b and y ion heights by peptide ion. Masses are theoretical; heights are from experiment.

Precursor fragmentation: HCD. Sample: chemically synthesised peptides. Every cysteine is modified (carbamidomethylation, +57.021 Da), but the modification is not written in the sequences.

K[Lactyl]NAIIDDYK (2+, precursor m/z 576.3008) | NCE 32
147.113|0.876 [y1]
306.689|0.004 [b5²⁺]
310.176|0.797 [y2]
315.166|0.927 [b2]
327.161|0.010 [y5²⁺]
364.203|0.015 [b6²⁺]
386.203|1.000 [b3]
425.203|0.557 [y3]
499.287|0.171 [b4]
503.248|0.029 [b8²⁺]
540.230|0.580 [y4]
612.372|0.022 [b5]
653.314|0.639 [y5]
766.398|0.347 [y6]
837.435|0.662 [y7]
842.425|0.066 [b7]
951.478|0.456 [y8]

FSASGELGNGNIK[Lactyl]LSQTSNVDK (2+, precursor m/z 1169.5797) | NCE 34
147.113|0.293 [y1]
262.140|0.308 [y2]
361.208|0.269 [y3]
475.251|0.188 [y4]
562.283|0.638 [y5]
663.331|0.610 [y6]
791.389|0.298 [y7]
878.421|1.000 [y8]
991.505|0.988 [y9]
1191.622|0.634 [y10]

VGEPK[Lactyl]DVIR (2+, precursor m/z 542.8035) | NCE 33
157.097|0.215 [b2]
175.119|0.118 [y1]
286.140|0.080 [b3]
288.203|0.069 [y2]
351.711|0.022 [y5²⁺]
387.271|0.106 [y3]
400.237|1.000 [y6²⁺]
455.748|0.023 [b8²⁺]
502.298|0.191 [y4]
698.336|0.003 [b6]
702.414|0.148 [y5]
799.467|0.980 [y6]
910.488|0.024 [b8]
928.510|0.060 [y7]
985.531|0.302 [y8]

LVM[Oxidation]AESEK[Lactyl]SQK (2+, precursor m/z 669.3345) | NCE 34
147.113|0.139 [y1]
213.160|0.451 [b2]
275.171|0.080 [y2]
360.195|0.345 [b3]
362.203|0.308 [y3]
431.232|0.044 [b4]
560.275|0.015 [b5]
562.320|0.290 [y4]
563.258|0.084 [y9²⁺]
612.792|0.045 [y10²⁺]
691.362|0.118 [y5]
778.394|0.632 [y6]
907.437|0.517 [y7]
978.474|1.000 [y8]
1125.509|0.510 [y9]
1224.578|0.032 [y10]

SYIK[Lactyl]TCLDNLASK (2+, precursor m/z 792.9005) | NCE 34
147.113|0.143 [y1]
234.145|0.273 [y2]
251.103|1.000 [b2]
305.182|0.278 [y3]
364.187|0.168 [b3]
418.266|0.146 [y4]
532.309|0.291 [y5]
564.303|0.060 [b4]
640.813|0.034 [b10²⁺]
647.336|0.304 [y6]
665.350|0.021 [b5]
760.420|0.211 [y7]
1280.619|0.141 [b10]

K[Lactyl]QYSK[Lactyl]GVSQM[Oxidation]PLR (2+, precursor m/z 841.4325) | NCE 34
175.119|0.220 [y1]
288.203|0.023 [y2]
329.182|1.000 [b2]
385.256|0.335 [y3]
492.245|0.379 [b3]
532.291|0.102 [y4]
579.277|0.062 [b4]
660.350|0.066 [y5]
747.382|0.372 [y6]
836.415|0.031 [b6]
846.450|0.082 [y7]
903.472|0.541 [y8]
1103.588|0.166 [y9]
1190.620|0.375 [y10]
1353.683|0.601 [y11]
1481.742|0.025 [y12]

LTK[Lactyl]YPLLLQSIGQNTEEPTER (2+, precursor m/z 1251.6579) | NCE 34
175.119|0.456 [y1]
215.139|0.089 [b2]
405.209|0.052 [y3]
415.255|0.307 [b3]
502.262|0.972 [y4]
578.318|0.096 [b4]
631.305|0.292 [y5]
760.347|0.100 [y6]
788.455|0.103 [b6]
861.395|0.172 [y7]
901.539|0.079 [b7]
975.438|0.187 [y8]
1103.496|0.105 [y9]
1160.518|1.000 [y10]
1273.602|0.368 [y11]
1360.634|0.829 [y12]
1488.693|0.602 [y13]
1601.777|0.706 [y14]
1714.861|0.325 [y15]
1924.997|0.736 [y17]